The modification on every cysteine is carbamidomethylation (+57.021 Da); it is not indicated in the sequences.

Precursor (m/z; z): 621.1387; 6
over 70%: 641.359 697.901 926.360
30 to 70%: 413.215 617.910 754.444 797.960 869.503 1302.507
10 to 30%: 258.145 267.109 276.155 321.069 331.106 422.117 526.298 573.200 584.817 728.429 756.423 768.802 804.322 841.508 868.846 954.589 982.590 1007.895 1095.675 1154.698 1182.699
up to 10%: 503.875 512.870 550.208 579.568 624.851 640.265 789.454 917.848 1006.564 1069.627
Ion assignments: {"276.155": "y2+ +EK", "413.215": "y3+ +H", "526.298": "y4+ +L", "584.817": "y9++", "641.359": "y10++ +L", "697.901": "y11++ +I", "754.444": "y12++ +L", "797.960": "y13++ +S", "321.069": "b2+ +CC", "422.117": "b3+ +T", "550.208": "b4+ +K", "640.265": "b10++", "768.802": "b12++ +PC", "512.870": "b12+++", "804.322": "b13++ +A", "868.846": "b14++ +E", "579.568": "b14+++", "926.360": "b15++ +D", "617.910": "b15+++", "1007.895": "b16++ +Y", "258.145": "y2-H2O+", "789.454": "y13-NH3++", "917.848": "b15-NH3++", "267.109": "int(HE)", "573.200": "int(PCAED)"}
Suggested sequence: CCTKPESERMPCAEDYLSLILNRLCVLHEK
Reliability: confident
Formula: C156H257N45O50S5; Monoisotopic mass: 3720.7555 Da; Mass error: +8.9 ppm; Matched intensity: 75%; Organism: Bos taurus; Neutral mass: 3720.789 Da; Order not fixed by the main ion series: P5-M10, P11-C12, N22-V26, E29-K30

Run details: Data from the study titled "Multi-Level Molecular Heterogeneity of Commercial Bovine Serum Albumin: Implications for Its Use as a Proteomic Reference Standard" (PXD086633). Taxon: Bos taurus. Conditions of this sample: material: commercial serum albumin preparation; commercial source: Sigma-Aldrich; extract: reduced, carbamidomethylated, trypsin digest. The digesting enzyme was trypsin. Fragmentation by HCD; spectra measured on Q Exactive.